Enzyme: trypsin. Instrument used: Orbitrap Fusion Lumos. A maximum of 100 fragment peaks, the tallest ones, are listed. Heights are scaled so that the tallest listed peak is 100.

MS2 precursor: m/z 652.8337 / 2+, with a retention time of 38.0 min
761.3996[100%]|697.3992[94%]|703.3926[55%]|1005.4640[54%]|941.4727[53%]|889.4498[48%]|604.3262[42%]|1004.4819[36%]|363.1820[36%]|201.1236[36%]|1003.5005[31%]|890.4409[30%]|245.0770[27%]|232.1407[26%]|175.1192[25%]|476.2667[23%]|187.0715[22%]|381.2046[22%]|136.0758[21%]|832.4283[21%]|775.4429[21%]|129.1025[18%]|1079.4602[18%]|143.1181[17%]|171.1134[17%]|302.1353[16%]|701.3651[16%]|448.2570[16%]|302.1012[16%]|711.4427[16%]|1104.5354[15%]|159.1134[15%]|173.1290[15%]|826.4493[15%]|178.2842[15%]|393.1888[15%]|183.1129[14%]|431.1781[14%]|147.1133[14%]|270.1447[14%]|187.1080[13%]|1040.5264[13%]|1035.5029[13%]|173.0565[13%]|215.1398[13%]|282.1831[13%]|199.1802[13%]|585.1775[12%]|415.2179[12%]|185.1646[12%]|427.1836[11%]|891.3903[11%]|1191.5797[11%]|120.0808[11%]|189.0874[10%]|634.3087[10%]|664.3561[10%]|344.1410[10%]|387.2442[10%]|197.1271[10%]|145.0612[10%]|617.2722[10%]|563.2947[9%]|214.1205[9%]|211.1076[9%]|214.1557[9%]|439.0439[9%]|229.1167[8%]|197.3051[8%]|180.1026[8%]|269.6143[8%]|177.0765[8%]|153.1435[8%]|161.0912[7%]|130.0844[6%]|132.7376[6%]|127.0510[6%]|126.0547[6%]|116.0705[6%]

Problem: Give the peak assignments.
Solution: 175.1192 y1, 393.1888 y3, 563.2947 y5, 664.3561 y6, 761.3996 y7, 381.2046 y7^2, 890.4409 y8, 1005.4640 y9, 1104.5354 y10, 1191.5797 y11, 201.1236 b2, 415.2179 b4, 697.3992 y7-64, 941.4727 y9-64, 183.1129 b2-18, 282.1831 b3-18, 173.1290 a2, 302.1353 int(SVD), 431.1781 int(SVDE)

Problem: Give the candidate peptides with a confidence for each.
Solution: LSVDEPTGIAM(+15.99)R [0.99]

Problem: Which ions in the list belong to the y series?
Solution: y1, y3, y5, y6, y7, y8, y9, y10 and y11.

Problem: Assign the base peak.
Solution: At m/z 761.3996 the ion is y7, which denotes the last 7 residues (PTGIAMR), charge 1+.

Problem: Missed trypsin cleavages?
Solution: Zero missed sites.

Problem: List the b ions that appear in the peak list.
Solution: b2 and b4.